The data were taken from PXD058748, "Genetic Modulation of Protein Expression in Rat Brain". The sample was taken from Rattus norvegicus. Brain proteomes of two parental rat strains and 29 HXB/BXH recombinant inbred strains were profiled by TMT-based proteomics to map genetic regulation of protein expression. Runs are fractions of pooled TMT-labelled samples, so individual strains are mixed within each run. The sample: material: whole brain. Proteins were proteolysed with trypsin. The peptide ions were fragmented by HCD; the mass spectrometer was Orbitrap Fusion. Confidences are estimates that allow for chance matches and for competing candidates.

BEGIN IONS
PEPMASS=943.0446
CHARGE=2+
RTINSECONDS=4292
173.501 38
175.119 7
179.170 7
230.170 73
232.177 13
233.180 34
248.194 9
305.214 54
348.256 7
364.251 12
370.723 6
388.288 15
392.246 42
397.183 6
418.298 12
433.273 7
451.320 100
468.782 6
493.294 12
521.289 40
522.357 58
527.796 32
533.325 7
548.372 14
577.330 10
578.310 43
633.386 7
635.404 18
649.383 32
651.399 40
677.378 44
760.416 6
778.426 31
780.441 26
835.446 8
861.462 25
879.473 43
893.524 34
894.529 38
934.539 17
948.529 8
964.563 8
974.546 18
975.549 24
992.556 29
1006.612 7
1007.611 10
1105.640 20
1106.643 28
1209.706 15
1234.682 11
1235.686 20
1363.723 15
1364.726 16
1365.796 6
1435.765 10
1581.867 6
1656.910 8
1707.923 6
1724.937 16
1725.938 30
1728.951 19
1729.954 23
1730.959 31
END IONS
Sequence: [TMTpro]-SEGVTTILEEAK[TMTpro] (prob. 0.99)
Elemental formula: C70[13C]14H143N15[15N]4O28; Calculated monoisotopic mass: 1884.0701 Da; Share of listed intensity explained: 57%; Species: Rattus norvegicus; Measured neutral mass: 1884.075 Da; Order not shown by the fragments: none
Assignments:
305.21: cleaved tag
364.25: a1
392.25: b1
451.32: y1
493.29: a2
521.29: b2
522.36: y2
578.31: b3
633.39: y3-H2O
649.38: a4
651.40: y3
677.38: b4
760.42: b5-H2O
778.43: b5
780.44: y4
861.46: b6-H2O
879.47: b6
893.52: y5
894.53: y5 isotope
964.56: a7
974.55: b7-H2O
992.56: b7
1006.61: y6
1105.64: b8
1234.68: b9
1363.72: b10
1364.73: b10 isotope